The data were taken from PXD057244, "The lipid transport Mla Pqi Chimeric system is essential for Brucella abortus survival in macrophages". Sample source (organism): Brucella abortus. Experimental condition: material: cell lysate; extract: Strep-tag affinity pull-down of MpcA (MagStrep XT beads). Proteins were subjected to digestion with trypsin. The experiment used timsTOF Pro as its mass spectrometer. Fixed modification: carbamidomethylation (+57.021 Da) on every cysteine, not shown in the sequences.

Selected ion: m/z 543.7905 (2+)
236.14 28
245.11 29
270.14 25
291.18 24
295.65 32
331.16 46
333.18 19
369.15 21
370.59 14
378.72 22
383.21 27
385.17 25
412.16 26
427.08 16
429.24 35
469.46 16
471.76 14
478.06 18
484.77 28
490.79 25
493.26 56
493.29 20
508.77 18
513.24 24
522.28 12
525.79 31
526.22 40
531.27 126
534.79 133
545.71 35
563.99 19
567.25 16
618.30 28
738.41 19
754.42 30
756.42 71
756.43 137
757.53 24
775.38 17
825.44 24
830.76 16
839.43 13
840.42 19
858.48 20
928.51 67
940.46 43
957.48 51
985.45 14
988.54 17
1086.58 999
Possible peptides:
#1 TGATPKPTADK (confidence 99%)
Precursor error: -4.8 ppm | Cleavages seen: 8 of 10 | Precursor neutral mass: 1085.566 Da | Residues the ladder does not order: P5-K6, P7-T8
Fragment assignments:
  333.18 y3
  531.27 y5
  756.43 y7
  378.72 y7^2+
  429.24 y8^2+
  928.51 y9
  493.26 y10^2+
  331.16 b4
  754.42 b8
  825.44 b9
  940.46 b10
  738.41 y7-H2O
  270.14 b6-NH3^2+
  534.79 prec-H2O^2+
  1086.58 prec
  385.17 int(PTAD)